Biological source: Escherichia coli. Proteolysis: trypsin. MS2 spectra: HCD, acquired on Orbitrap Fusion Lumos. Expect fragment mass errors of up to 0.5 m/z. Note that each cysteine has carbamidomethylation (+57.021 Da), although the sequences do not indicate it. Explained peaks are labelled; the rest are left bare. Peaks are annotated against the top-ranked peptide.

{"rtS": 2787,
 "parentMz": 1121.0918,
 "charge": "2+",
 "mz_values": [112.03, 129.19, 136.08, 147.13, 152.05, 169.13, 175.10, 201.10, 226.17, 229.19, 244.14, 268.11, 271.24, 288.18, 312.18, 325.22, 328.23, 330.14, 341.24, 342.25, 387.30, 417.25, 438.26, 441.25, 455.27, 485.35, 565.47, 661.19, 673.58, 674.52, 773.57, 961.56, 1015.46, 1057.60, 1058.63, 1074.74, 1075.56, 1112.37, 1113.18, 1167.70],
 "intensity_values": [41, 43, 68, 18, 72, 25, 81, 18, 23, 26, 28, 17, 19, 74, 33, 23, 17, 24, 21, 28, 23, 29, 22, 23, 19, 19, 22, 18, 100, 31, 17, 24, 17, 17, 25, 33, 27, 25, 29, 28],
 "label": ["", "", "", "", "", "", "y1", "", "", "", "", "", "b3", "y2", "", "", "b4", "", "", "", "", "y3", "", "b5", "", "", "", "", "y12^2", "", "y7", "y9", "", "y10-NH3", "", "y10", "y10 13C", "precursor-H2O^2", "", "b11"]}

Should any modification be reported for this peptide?
None.

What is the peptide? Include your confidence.
1) VNGGLLVQDRDLGMVGAEELR, probability 99%

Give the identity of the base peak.
m/z: 673.58 | Ion: y12^2 | Description: the last 12 residues (RDLGMVGAEELR), charge 2+